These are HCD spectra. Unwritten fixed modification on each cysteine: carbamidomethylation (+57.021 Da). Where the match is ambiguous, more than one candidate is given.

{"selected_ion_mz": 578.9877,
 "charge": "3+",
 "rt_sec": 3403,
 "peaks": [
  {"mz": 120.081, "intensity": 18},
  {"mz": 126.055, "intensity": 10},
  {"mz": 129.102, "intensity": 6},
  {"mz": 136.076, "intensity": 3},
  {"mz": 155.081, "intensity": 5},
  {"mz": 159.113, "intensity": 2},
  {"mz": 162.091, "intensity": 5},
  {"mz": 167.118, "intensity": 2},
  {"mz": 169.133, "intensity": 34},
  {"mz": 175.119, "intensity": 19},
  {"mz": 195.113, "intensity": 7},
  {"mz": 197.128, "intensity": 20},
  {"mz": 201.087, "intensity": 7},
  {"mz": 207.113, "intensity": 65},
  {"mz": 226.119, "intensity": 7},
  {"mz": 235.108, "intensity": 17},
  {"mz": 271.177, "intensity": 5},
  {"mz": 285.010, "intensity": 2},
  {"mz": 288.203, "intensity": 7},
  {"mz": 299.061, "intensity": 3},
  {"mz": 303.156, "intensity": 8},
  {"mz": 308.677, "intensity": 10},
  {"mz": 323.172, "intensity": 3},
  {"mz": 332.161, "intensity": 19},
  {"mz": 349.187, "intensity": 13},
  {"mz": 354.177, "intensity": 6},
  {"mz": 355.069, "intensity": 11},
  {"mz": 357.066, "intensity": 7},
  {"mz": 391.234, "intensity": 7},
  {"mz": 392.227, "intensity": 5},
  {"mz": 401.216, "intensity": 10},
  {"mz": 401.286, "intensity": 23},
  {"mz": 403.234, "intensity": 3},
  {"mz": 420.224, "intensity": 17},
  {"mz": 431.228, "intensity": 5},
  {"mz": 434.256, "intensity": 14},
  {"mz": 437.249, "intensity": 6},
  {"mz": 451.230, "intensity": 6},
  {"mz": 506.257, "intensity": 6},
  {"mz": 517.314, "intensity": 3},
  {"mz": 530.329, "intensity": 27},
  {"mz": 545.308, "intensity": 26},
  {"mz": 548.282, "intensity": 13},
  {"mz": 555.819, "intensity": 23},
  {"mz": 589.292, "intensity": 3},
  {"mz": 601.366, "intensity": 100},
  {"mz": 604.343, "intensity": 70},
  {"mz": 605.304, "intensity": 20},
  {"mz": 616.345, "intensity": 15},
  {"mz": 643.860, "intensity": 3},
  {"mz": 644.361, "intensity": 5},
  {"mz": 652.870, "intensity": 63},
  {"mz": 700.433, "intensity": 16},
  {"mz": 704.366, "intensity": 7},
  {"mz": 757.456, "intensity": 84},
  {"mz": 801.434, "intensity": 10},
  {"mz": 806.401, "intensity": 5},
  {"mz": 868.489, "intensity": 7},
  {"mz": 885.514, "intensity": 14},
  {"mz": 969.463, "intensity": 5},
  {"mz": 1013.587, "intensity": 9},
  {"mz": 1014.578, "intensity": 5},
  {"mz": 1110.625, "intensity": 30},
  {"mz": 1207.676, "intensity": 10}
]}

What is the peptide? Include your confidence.
  SFPVPPPGAQGVAELLR | 0.99

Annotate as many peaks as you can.
y5 601.366
y7 757.456
y12++ 604.343
a2 207.113
y13++ 652.870
PV-CO internal 169.133
y11 1110.625
y4 530.329
PVPPPG internal 545.308
y11++ 555.819
y3 401.286
PV internal 197.128
b3 332.161
y1 175.119
F immonium 120.081
PPPGA internal 420.224
b2 235.108
y6 700.433
y8-H2O++ 434.256
y8 885.514
PPPGAQ internal 548.282
PPPG internal 349.187
y12 1207.676
y8-NH3 868.489
AE internal 201.087
PGA internal 226.119
PP internal 195.113
y2 288.203
PVPP internal 391.234
PGAQ internal 354.177
PPGAQ internal 451.230
b4 431.228
PG internal 155.081
y2-NH3 271.177
y13-NH3++ 644.361
y13-H2O++ 643.860
PPGA internal 323.172
a4 403.234
PP-CO internal 167.118

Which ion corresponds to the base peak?
You are looking at y5 at m/z 601.366, which corresponds to the last 5 residues (AELLR), charge 1+.

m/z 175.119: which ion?
The signal at m/z 175.119 corresponds to y1, namely the last residue (R), charge 1+.